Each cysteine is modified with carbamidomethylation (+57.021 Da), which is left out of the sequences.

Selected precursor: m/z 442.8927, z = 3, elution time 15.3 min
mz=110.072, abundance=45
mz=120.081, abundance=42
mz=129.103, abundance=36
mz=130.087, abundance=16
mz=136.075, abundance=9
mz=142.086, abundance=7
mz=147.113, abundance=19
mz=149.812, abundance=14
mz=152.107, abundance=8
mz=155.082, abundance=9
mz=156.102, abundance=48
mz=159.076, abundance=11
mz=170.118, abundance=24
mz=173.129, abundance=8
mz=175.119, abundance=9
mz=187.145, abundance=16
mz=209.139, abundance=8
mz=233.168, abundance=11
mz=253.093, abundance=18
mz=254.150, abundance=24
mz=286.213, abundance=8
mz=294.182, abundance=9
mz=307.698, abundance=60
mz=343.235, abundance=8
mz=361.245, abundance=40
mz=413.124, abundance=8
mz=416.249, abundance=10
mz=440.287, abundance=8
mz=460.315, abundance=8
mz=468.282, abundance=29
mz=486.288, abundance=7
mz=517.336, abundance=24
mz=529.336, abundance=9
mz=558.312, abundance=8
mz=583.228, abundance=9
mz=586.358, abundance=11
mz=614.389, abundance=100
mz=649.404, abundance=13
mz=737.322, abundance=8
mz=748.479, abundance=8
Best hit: DHCVAHK(lac)LFK (medium)
Neutral mass: 1325.656 Da
Peaks accounted for: {"110.072": "H immonium", "120.081": "F immonium", "129.103": "y(1)-H2O", "130.087": "y(1)-NH3", "147.113": "y(1)", "253.093": "b(2)", "294.182": "y(2)", "413.124": "b(3)", "583.228": "b(5)"}

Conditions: Source species: Mus musculus. enzyme=trypsin. The measurements used Q Exactive Plus as the mass spectrometer and HCD for fragmentation.